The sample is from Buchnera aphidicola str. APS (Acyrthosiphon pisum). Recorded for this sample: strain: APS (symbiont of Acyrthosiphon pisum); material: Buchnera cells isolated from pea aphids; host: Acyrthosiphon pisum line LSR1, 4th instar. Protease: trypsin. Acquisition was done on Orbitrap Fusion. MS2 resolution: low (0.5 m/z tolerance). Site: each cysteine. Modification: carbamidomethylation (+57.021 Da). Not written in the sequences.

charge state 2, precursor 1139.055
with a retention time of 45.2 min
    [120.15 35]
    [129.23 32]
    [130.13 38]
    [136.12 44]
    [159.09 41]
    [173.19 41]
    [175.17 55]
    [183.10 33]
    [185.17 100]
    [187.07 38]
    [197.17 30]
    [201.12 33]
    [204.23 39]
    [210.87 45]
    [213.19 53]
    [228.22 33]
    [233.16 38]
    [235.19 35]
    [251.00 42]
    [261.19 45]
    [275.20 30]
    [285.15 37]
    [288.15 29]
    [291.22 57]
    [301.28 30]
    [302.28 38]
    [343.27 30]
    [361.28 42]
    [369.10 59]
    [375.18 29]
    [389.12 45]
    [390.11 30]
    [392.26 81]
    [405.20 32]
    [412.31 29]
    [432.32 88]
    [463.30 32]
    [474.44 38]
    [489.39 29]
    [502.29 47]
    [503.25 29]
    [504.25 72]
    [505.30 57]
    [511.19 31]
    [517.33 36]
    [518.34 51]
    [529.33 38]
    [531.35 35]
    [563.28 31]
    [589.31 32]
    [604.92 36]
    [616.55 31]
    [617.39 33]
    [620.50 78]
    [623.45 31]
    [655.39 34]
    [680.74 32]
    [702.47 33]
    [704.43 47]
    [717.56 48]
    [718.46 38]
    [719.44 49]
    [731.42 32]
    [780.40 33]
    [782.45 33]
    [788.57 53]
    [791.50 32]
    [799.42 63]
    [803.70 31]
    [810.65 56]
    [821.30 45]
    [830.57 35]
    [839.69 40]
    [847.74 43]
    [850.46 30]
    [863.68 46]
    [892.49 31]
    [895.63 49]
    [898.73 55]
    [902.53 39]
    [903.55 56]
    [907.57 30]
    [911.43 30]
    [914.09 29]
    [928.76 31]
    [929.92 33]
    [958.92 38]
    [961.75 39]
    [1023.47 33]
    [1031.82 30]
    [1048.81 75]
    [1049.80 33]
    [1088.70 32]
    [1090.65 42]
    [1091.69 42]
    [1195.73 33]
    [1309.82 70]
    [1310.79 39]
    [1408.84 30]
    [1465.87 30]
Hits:
#1 SVDYGIYAVNFSGGQVDITSGK, 99%
Modified residues: none | Monoisotopic mass: 2276.0961 Da | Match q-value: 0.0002 | Protein: Metalloprotease TldD homolog (tldD, P57478) | Protein positions: 383-404 | Measured neutral mass: 2276.095 Da
Peak assignments: y4 392.26, y6 620.50, b5-H2O 504.25, y13 1309.82, y3 291.22, y7 719.44, immonium Y 136.12, a2 159.09, y2 204.23, y13 iso1 1310.79, b2 187.07, b3 302.28, immonium F 120.15, y13++ 655.39, b7-H2O 780.40, y12 1195.73, b6-H2O 617.39, y14 1408.84, y4-NH3 375.18